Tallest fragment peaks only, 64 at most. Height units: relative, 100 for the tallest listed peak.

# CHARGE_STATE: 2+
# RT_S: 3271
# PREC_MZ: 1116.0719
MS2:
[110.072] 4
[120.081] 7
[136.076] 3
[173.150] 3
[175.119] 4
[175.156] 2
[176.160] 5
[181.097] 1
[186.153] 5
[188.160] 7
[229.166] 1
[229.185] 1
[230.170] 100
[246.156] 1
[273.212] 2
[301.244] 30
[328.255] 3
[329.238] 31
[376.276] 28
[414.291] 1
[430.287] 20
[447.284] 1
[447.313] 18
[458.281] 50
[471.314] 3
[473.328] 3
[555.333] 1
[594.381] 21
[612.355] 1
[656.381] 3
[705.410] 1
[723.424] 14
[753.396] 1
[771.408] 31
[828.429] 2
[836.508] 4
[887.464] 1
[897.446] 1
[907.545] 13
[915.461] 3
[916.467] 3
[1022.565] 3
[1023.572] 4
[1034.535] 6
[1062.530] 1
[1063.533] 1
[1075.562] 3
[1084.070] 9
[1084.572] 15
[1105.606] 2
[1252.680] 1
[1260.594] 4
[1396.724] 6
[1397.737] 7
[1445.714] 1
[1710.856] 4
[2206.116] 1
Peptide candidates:
1. [TMT6plex]-VEPTDGSFM[Oxidation]DAIEFAK[TMT6plex] (very strong, 99%)
Modified residues: a TMT 6/10/11-plex tag on the N-terminus, oxidation on M9 and a TMT 6/10/11-plex tag on K16
Chemical formula: C94[13C]8H157N19[15N]2O32S
Error: +2.7 ppm
Share of listed intensity explained: 88%
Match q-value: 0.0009
Protein's organism: Mus musculus
Observed mass: 2230.129 Da
Residues whose order the peaks leave open: none
Explained peaks:
m/z 120.081: immonium F
m/z 230.170: intact tag
m/z 301.244: a1
m/z 329.238: b1
m/z 376.276: y1
m/z 430.287: a2
m/z 447.313: y2
m/z 458.281: b2
m/z 555.333: b3
m/z 594.381: y3
m/z 656.381: b4
m/z 705.410: y4-H2O
m/z 723.424: y4
m/z 753.396: b5-H2O
m/z 771.408: b5
m/z 828.429: b6
m/z 836.508: y5
m/z 887.464: a7
m/z 897.446: b7-H2O
m/z 907.545: y6
m/z 915.461: b7
m/z 916.467: b7 M+1
m/z 1022.565: y7
m/z 1023.572: y7 M+1
m/z 1034.535: a8
m/z 1062.530: b8
m/z 1063.533: b8 M+1
m/z 1084.070: precursor-CH4SO²⁺
m/z 1084.572: precursor-CH4SO²⁺ M+1
m/z 1105.606: y8-CH4SO
m/z 1252.680: y9-CH4SO
m/z 1260.594: b10-CH4SO
m/z 1396.724: y11-CH4SO
m/z 1397.737: y11-CH4SO M+1

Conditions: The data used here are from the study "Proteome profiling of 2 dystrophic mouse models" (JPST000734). This sample is of Mus musculus origin. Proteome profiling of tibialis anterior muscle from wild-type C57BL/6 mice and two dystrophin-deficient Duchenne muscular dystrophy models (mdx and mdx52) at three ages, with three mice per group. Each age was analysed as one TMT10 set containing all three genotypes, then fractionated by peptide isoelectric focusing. Recorded for this sample: strain: C57BL/6 background; material: tibialis anterior muscle; health: mixed: healthy and Duchenne muscular dystrophy models; multiplexed genotypes: wild type, mdx, mdx52 (3 mice each); fraction: IEF fraction 08. For digestion, trypsin was used. The fragmentation method was HCD, and the measurements were made on Q Exactive.